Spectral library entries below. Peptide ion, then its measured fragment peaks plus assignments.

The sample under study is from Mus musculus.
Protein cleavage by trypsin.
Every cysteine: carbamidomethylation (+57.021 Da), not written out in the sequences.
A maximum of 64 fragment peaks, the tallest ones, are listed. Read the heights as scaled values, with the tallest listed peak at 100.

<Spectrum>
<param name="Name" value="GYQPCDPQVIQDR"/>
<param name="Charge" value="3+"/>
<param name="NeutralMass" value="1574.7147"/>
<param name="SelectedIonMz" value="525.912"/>
<mz_array>101.07 102.06 110.07 115.09 120.08 129.07 129.10 130.09 133.04 136.08 143.12 147.08 147.11 155.08 159.09 171.11 173.13 175.12 183.11 187.14 193.10 197.13 199.18 201.12 215.14 221.09 226.12 230.09 240.13 243.13 246.13 258.09 258.14 282.11 286.14 294.18 300.11 304.16 307.14 317.09 373.12 418.20 433.21 435.20 466.24 508.24 517.27 531.29 532.25 565.28 579.33 582.27 596.27 630.36 693.30 711.31 718.33 768.32 807.42 810.38 855.47 881.40 922.46 938.42</mz_array>
<intensity_array>47.9 18.6 23.7 16.7 39.0 15.9 100.0 23.1 28.2 77.9 70.8 11.7 44.8 9.4 17.8 27.9 10.3 52.0 10.5 16.7 58.6 20.3 16.2 11.5 37.2 16.4 26.3 11.1 10.7 17.9 12.5 13.9 12.1 11.6 10.4 10.3 9.6 13.7 10.3 9.6 41.0 23.1 11.2 9.4 14.1 22.2 10.4 40.8 48.8 20.7 14.8 14.5 31.1 42.7 11.2 24.1 17.7 55.9 12.3 24.1 39.3 15.8 24.8 67.0</intensity_array>
<annotation>"imm Q" "" "" "" "" "" "" "" "imm C(cam)" "imm Y" "" "" "" "" "" "" "" "y1+" "" "" "a2+" "" "" "" "" "b2+" "" "" "" "" "" "" "" "" "" "" "" "" "" "" "internal PCD" "y3+" "" "" "" "" "" "y4+" "" "" "" "" "" "y5+" "" "" "" "" "" "" "y7+" "" "" ""</annotation>
</Spectrum>
Confidence in the match: secure, 99%

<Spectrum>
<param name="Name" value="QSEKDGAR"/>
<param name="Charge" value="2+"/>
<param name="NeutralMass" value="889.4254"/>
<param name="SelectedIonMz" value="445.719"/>
<mz_array>101.07 102.06 110.07 112.09 115.09 116.07 129.07 129.10 130.09 147.11 149.04 150.05 158.09 159.08 166.05 167.06 168.06 169.13 171.08 175.12 183.08 189.09 197.13 198.09 200.10 216.10 217.08 223.06 224.06 225.04 226.04 240.13 273.65 304.16 324.99 329.17 341.02 342.02 343.00 344.00 354.67 359.03 360.03 381.69 408.20 417.21 418.20 428.20 430.09 436.72 469.74 546.30 557.30 567.80 590.29 620.30 675.34 733.38 749.39 750.39 762.37 836.43 837.42 920.45</mz_array>
<intensity_array>12.5 2.7 6.4 3.3 2.3 2.3 9.2 18.1 2.9 3.9 12.9 3.3 3.2 2.2 4.8 23.0 6.1 22.2 4.1 16.1 8.0 4.1 8.1 2.9 8.2 3.6 3.1 2.3 2.4 7.6 3.6 2.9 2.4 2.2 2.3 4.6 8.8 15.2 3.7 3.9 2.6 72.2 100.0 22.4 2.3 5.8 11.3 3.8 4.9 10.3 4.9 18.4 2.2 3.3 3.0 2.7 9.0 3.8 2.8 3.1 19.6 4.2 5.5 2.2</intensity_array>
<annotation>"a1+" "imm E" "" "imm R-NH3" "" "" "" "" "" "" "" "" "y1-NH3+" "" "" "" "" "" "" "y1+" "" "" "" "b2-H2O+" "" "b2+" "" "" "" "" "" "" "y5++" "" "" "y6-H2O++" "" "" "" "" "" "" "" "y7++" "" "" "y4+" "" "" "" "" "y5+" "" "" "" "" "y6+" "" "" "" "y7+" "" "" ""</annotation>
</Spectrum>
Confidence in the match: secure, 98%

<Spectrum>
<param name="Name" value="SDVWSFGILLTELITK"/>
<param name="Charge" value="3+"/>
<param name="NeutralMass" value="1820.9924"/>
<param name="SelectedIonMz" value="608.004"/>
<mz_array>110.07 115.05 120.08 127.09 129.10 130.06 130.09 132.08 136.08 143.12 147.11 157.06 159.08 159.09 175.07 175.12 187.11 187.14 197.13 199.18 203.07 207.11 215.14 227.18 230.15 231.10 235.11 243.13 248.16 258.16 274.12 284.20 286.15 292.13 326.17 344.18 361.24 377.22 387.21 405.21 429.27 439.25 456.79 457.27 474.33 488.21 542.35 552.34 563.29 570.35 575.25 585.36 603.37 686.40 704.42 761.33 779.33 799.50 817.50 874.41 892.42 912.58 930.59 1100.68</mz_array>
<intensity_array>8.3 6.4 37.1 6.2 21.7 13.0 10.4 8.7 14.5 9.8 16.4 15.0 5.0 49.7 12.4 6.0 5.5 6.8 5.9 26.6 26.9 13.8 15.4 12.0 8.7 19.8 8.8 8.6 52.2 5.3 6.9 5.0 8.1 11.3 10.3 46.8 22.8 8.4 5.1 9.1 7.7 10.2 4.9 26.3 24.2 8.1 7.3 6.2 6.4 10.6 13.6 5.0 24.0 4.9 100.0 14.8 16.0 8.3 67.5 6.8 8.8 8.3 31.5 8.3</intensity_array>
<annotation>"" "" "imm F" "" "y1-H2O+" "" "y1-NH3+" "" "" "" "y1+" "" "" "imm W" "a2+" "" "" "internal LT-CO" "internal LT-H2O" "internal IL-CO" "b2+" "internal SF-CO" "internal LT" "internal IL" "y2-H2O+" "internal TE" "internal SF" "internal EL" "y2+" "internal VW-CO" "internal WS" "internal GIL" "internal VW" "internal SFG" "internal LTE-H2O" "internal LTE" "y3+" "" "" "internal SFGI" "" "" "y8-H2O++" "internal LLTE" "y4+" "b4+" "" "" "" "" "b5+" "y5-H2O+" "y5+" "y6-H2O+" "y6+" "b7-H2O+" "b7+" "y7-H2O+" "y7+" "b8-H2O+" "b8+" "y8-H2O+" "y8+" "y10+"</annotation>
</Spectrum>
Confidence in the match: secure, 99%

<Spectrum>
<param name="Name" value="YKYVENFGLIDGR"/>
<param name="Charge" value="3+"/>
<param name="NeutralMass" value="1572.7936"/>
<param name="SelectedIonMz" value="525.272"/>
<mz_array>101.07 102.06 103.05 104.05 110.07 120.08 129.07 129.10 129.11 133.04 136.08 143.12 147.11 157.13 158.09 159.08 159.09 173.13 175.12 183.15 196.14 197.13 199.18 201.12 211.14 215.11 215.14 225.12 227.18 229.12 232.14 234.12 235.14 263.14 283.14 292.17 330.14 335.19 347.17 361.20 406.23 460.25 516.25 519.31 547.28 573.34 590.35 630.36 648.32 649.33 673.35 677.38 682.36 683.35 684.36 715.36 740.33 748.41 777.43 779.40 795.44 797.39 808.36 828.46</mz_array>
<intensity_array>5.0 10.0 4.3 11.1 31.5 100.0 5.3 48.1 5.3 5.3 53.6 7.8 13.0 4.3 7.5 5.2 5.7 4.2 21.4 5.0 4.7 11.9 8.9 7.3 5.2 5.2 4.8 5.0 5.3 4.4 69.3 4.0 5.8 4.9 8.5 6.1 5.2 4.1 32.1 7.4 8.0 42.3 8.4 10.6 5.2 19.4 4.3 47.6 8.4 4.1 4.5 11.7 5.0 9.4 6.9 12.9 8.7 7.1 4.9 5.0 5.9 5.1 9.3 5.7</intensity_array>
<annotation>"" "imm E" "" "" "" "imm F" "" "" "imm R" "" "imm Y" "" "" "" "y1-NH3+" "" "" "" "y1+" "" "" "" "internal LI-CO" "internal VE-CO" "" "y2-NH3+" "" "" "internal LI" "internal VE" "y2+" "" "internal YV-CO" "internal YV" "" "b2+" "y3-NH3+" "" "y3+" "" "" "y4+" "" "" "" "y5+" "" "y6+" "" "" "" "" "" "" "" "" "" "" "y7+" "" "" "b6+" "" ""</annotation>
</Spectrum>
Confidence in the match: secure, 99%

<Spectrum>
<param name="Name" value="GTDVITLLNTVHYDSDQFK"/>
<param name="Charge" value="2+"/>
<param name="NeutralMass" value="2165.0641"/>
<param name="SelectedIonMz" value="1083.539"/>
<mz_array>110.07 120.08 129.10 130.09 138.05 141.07 147.11 168.07 175.12 187.11 204.09 215.14 256.09 274.10 294.18 327.17 345.18 373.17 387.13 387.19 404.23 405.21 411.22 422.24 440.25 441.23 452.22 456.21 458.26 468.24 470.23 474.22 486.26 551.29 569.29 583.31 587.30 624.30 664.37 682.38 700.39 733.85 739.32 790.39 795.47 813.48 840.91 893.34 897.46 902.39 1039.45 1045.45 1074.53 1138.51 1239.56 1335.60 1336.59 1353.61 1449.66 1466.69 1579.77 1663.81 1680.82 1793.91</mz_array>
<intensity_array>10.5 19.8 20.4 13.9 27.9 10.4 20.1 12.1 9.3 17.7 20.2 18.1 48.4 88.5 31.7 12.6 81.6 97.9 10.3 15.5 12.6 16.1 11.3 14.5 10.6 14.3 9.5 17.8 24.3 13.6 13.7 13.8 28.3 10.2 55.7 8.9 32.7 38.3 10.4 44.4 19.3 9.8 35.1 9.1 13.2 10.2 26.3 9.2 14.8 53.7 100.0 9.4 8.9 34.2 36.8 10.9 15.5 85.1 12.4 75.2 31.7 12.6 59.4 14.9</intensity_array>
<annotation>"imm H" "imm F" "y1-H2O+" "y1-NH3+" "" "b2-H2O+" "y1+" "" "" "" "" "internal IT" "b3-H2O+" "b3+" "y2+" "" "a4+" "b4+" "" "" "y3-H2O+" "y3-NH3+" "" "y3+" "" "" "" "" "a5+" "b5-H2O+" "" "" "b5+" "" "b6-H2O+" "" "b6+" "y5+" "" "b7-H2O+" "b7+" "y12++" "y6+" "y13++" "b8-H2O+" "b8+" "y14++" "" "y15++" "y7+" "y8+" "" "prec-H2O++" "y9+" "y10+" "y11-H2O+" "y11-NH3+" "y11+" "y12-NH3+" "y12+" "y13+" "" "y14+" "y15+"</annotation>
</Spectrum>
Confidence in the match: secure, 99%

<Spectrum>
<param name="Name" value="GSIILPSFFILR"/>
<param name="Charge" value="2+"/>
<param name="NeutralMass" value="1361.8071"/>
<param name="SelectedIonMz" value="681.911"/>
<mz_array>120.08 159.09 173.13 175.12 185.09 199.18 212.14 227.18 230.15 240.13 258.14 284.20 288.20 308.20 314.15 325.22 326.21 332.16 343.23 353.22 371.23 401.29 411.30 438.31 439.29 440.26 451.23 456.32 466.30 479.23 484.31 548.36 564.32 592.31 614.32 695.42 705.40 782.46 861.50 862.48 879.51 992.59 1105.68</mz_array>
<intensity_array>3.8 1.9 1.2 5.9 1.2 6.1 1.9 5.8 2.0 31.5 26.0 1.0 1.4 2.0 1.1 3.6 4.8 2.0 10.9 9.7 18.4 1.1 1.1 1.4 2.1 6.5 1.9 4.1 1.5 3.9 1.3 2.2 1.0 3.1 1.6 2.8 1.8 5.0 2.7 3.0 100.0 29.2 12.2</intensity_array>
<annotation>"imm F" "" "" "y1+" "internal PS" "internal II-CO" "" "internal II" "a3+" "b3-H2O+" "b3+" "" "y2+" "" "internal PSF-H2O" "" "" "internal PSF" "a4+" "b4-H2O+" "b4+" "y3+" "" "" "" "y7++" "" "a5+" "b5-H2O+" "internal PSFF" "b5+" "y4+" "" "internal PSFFI" "" "y5+" "internal PSFFIL" "y6+" "y7-H2O+" "y7-NH3+" "y7+" "y8+" "y9+"</annotation>
</Spectrum>
Confidence in the match: secure, 99%